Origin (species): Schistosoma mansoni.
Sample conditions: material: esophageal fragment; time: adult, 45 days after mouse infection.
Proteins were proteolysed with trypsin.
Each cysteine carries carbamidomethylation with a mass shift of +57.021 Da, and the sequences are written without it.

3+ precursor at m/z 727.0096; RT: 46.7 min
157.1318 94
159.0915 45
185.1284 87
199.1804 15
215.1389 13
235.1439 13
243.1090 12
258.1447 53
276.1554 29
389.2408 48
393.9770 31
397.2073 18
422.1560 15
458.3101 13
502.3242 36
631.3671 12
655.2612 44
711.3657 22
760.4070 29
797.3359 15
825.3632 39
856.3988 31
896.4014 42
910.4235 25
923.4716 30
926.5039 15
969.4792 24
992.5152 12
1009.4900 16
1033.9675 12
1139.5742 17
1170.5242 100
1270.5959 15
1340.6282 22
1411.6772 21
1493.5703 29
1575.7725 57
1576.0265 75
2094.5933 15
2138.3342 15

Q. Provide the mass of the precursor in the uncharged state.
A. The calculation (m/z − 1.00728) × 3 returns 2178.007 Da.

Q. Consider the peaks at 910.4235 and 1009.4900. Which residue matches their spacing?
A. Peak-to-peak difference 99.0665; matches valine (V), residue mass 99.0684.

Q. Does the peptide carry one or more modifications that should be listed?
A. The answer is no.

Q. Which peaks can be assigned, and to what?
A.
y2 +EK	276.1554
y3 +I	389.2408
y4 +I	502.3242
y5 +E	631.3671
y6 +E	760.4070
y7 +Y	923.4716
y9 +SC	1170.5242
y11 +AV	1340.6282
y12 +A	1411.6772
b2 +IA	185.1284
b9	910.4235
b10 +V	1009.4900
y2-H2O	258.1447
a2	157.1318
int. YEE	422.1560

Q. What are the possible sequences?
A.
1. IAAQCSHAAVSCYEEIIEK (confident, 99%)